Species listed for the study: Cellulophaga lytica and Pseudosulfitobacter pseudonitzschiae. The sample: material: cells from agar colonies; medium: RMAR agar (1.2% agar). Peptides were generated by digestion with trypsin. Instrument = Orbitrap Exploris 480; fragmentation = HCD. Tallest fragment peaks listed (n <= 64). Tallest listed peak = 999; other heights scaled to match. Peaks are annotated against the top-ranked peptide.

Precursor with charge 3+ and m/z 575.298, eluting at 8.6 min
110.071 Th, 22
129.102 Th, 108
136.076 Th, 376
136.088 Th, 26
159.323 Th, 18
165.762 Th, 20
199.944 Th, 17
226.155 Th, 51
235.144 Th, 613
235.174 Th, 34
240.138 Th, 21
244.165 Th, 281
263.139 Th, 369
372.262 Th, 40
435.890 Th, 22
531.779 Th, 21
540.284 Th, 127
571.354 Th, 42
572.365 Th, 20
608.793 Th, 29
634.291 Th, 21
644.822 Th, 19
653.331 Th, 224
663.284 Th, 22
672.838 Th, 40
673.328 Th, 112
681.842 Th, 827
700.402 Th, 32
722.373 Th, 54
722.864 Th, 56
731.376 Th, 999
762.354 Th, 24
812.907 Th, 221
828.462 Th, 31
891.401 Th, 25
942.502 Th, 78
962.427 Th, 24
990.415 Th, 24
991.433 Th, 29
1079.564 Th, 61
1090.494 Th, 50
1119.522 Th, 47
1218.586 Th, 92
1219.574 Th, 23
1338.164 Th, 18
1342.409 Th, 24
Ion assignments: 731.376 is y13++, 681.842 is y12++, 235.144 is a2, 136.076 is imm. Y, 263.139 is b2, 244.165 is y2, 653.331 is y11++, 812.907 is y14++, 540.284 is y9++, 673.328 is y12-NH3++, 129.102 is y1-H2O, 942.502 is y8, 1079.564 is y9, 722.864 is y13-NH3++, 722.373 is y13-H2O++, 226.155 is y2-H2O, 571.354 is y5, 372.262 is y3, 672.838 is y12-H2O++, 700.402 is y6, 828.462 is y7, 110.071 is imm. H, 644.822 is y11-NH3++
Peptide matches:
1) VYVGPEHNQEAQKPK: 0.99
Chemical formula: C76H118N22O24 | Calculated mass: 1722.8689 Da | Backbone bonds with an ion: 11 of 14 | Taxon: Cellulophaga lytica | Residues whose order the peaks leave open: P5-E6, A11-Q12, P14-K15